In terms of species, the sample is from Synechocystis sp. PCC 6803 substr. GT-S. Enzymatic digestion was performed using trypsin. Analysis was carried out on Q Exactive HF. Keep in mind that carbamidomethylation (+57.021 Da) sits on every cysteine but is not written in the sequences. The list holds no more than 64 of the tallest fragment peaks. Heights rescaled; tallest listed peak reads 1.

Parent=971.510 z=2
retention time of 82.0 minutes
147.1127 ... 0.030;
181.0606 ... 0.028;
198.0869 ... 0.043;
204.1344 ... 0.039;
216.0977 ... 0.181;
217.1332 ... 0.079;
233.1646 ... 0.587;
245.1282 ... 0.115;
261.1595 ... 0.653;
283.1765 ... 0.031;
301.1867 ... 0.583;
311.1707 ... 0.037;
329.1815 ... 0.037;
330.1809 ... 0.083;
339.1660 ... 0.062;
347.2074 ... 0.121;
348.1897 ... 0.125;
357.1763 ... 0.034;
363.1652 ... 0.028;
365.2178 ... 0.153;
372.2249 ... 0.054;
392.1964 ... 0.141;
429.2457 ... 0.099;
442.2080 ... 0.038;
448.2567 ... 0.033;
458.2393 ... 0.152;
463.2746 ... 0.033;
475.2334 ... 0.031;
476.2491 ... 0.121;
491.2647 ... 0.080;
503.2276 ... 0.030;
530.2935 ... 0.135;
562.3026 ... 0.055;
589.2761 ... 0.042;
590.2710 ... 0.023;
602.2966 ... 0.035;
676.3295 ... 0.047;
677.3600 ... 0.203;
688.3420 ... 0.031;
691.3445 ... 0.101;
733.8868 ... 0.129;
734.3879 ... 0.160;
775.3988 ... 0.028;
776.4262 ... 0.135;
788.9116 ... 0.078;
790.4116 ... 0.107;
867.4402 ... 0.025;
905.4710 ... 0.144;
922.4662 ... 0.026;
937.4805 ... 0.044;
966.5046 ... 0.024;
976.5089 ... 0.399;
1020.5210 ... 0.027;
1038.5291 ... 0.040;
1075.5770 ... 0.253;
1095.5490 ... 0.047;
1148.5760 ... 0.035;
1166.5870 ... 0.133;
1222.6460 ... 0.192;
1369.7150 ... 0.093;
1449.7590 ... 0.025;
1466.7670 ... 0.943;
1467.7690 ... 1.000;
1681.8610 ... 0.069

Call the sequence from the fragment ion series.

The precursor at m/z 971.510 with charge 2+ has a neutral mass of 1941.005 Da.

Here is the y series, read from the C-terminus and starting from water plus a proton (19.018):
y1 147.1127: +128.0949 = K
y2 204.1344: +57.0217 = G
y3 301.1867: +97.0523 = P
y4 372.2249: +71.0382 = A
y5 429.2457: +57.0208 = G
y6 530.2935: +101.0478 = T
y7 677.3600: +147.0665 = F
y8 776.4262: +99.0662 = V
y9 905.4710: +129.0448 = E
y10 976.5089: +71.0379 = A
y11 1075.5770: +99.0681 = V
y12 1222.6460: +147.0690 = F
y13 1369.7150: +147.0690 = F
y14 1466.7670: +97.0520 = P
y16 1681.8610: +215.0940 = perhaps N + T, or Q + S (order unknown)
Between the last y ion and the whole peptide (MH+): 260.15 = perhaps F + L/I (order unknown)

We read the b series from the N-terminus, starting from a proton (1.007):
b2 261.1595: +260.1522 = perhaps F + L/I (order unknown)
b3 348.1897: +87.0302 = S
b4 476.2491: +128.0594 = Q
b? 867.4402: +391.1911 = unidentified residues
b? 966.5046: +99.0644 = V
b? 1166.5870: +200.0824 = perhaps A + E (order unknown)

Together the steps give {260.1522}SQPFFVAEVFTGAPGK, with each open stretch written as its mass.

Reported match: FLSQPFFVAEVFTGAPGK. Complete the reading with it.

- FL: calculated 260.152, observed 260.1522
Peptide mass: 1941.004 Da (calculated).

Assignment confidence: very high, 99%
Annotation:
| m/z | ion |
|---|---|
| 147.1127 | y1 |
| 204.1344 | y2 |
| 301.1867 | y3 |
| 372.2249 | y4 |
| 429.2457 | y5 |
| 530.2935 | y6 |
| 677.3600 | y7 |
| 776.4262 | y8 |
| 905.4710 | y9 |
| 976.5089 | y10 |
| 1075.5770 | y11 |
| 1222.6460 | y12 |
| 1369.7150 | y13 |
| 1466.7670 | y14 |
| 733.8868 | y14++ |
| 1681.8610 | y16 |
| 261.1595 | b2 |
| 348.1897 | b3 |
| 476.2491 | b4 |
| 867.4402 | b7 |
| 966.5046 | b8 |
| 1166.5870 | b10 |
| 283.1765 | y3-H2O |
| 788.9116 | y15-H2O++ |
| 330.1809 | b3-H2O |
| 458.2393 | b4-H2O |
| 1020.5210 | b9-NH3 |
| 1148.5760 | b10-H2O |
| 233.1646 | a2 |
| 448.2567 | a4 |
| 198.0869 | internal SQ-H2O |
| 216.0977 | internal SQ |
| 217.1332 | internal PF-CO |
| 245.1282 | internal PF |
| 311.1707 | internal LSQ-H2O |
| 329.1815 | internal LSQ |
| 392.1964 | internal PFF |
| 491.2647 | internal PFFV |
| 562.3026 | internal PFFVA |
| 691.3445 | internal PFFVAE |
| 734.3879 | y14++ isotope |
| 1467.7690 | y14 isotope |